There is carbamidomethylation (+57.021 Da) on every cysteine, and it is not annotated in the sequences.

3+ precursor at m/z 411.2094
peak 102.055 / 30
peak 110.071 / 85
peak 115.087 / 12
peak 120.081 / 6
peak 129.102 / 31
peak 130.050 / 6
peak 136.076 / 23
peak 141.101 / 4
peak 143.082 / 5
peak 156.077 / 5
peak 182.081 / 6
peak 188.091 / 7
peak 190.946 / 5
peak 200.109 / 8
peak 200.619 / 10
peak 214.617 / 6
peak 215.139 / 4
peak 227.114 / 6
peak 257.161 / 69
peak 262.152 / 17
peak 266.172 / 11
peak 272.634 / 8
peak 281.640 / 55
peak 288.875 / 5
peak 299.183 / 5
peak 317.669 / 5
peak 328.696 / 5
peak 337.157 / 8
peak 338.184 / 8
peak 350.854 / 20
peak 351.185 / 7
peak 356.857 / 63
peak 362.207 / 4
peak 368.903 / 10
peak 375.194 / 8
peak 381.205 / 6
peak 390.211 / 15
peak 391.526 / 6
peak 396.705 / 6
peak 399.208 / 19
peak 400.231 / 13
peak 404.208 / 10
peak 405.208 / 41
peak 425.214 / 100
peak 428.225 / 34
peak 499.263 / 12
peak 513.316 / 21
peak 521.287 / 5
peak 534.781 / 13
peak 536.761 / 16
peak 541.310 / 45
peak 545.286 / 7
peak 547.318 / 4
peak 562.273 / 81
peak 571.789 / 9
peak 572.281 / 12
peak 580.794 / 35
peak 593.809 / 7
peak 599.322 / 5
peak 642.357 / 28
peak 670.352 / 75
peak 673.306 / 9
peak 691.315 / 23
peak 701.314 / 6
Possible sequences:
#1 AARELEHSRY 0.99
Modifications: none; Elemental formula: C52H82N18O17; Calculated mass: 1230.6105 Da; Precursor error: -3.4 ppm; Share of listed intensity explained: 67%; Cleavages seen: 9 of 9; Measured neutral mass: 1230.606 Da; Order not fixed by the main ion series: none
Identified fragments: immonium E at 102.06 | immonium H at 110.07 | a2 at 115.09 | immonium Y at 136.08 | b2 at 143.08 | y1 at 182.08 | b4^2 at 214.62 | b5-18^2 at 262.15 | y4-18^2 at 272.63 | y4^2 at 281.64 | b3 at 299.18 | y5-18^2 at 337.16 | y2 at 338.18 | a4 at 400.23 | b7^2 at 404.21 | prec-18^3 at 405.21 | y3 at 425.21 | b4 at 428.23 | a5 at 513.32 | y8-17^2 at 536.76 | b5 at 541.31 | y4 at 562.27 | y9-18^2 at 571.79 | y9-17^2 at 572.28 | y9^2 at 580.79 | a6 at 642.36 | b6 at 670.35 | y5-18 at 673.31 | y5 at 691.32

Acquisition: Material from Homo sapiens was analysed. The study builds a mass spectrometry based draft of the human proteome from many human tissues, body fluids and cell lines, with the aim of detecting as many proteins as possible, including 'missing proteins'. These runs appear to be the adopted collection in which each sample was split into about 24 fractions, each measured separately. Fragmentation | HCD.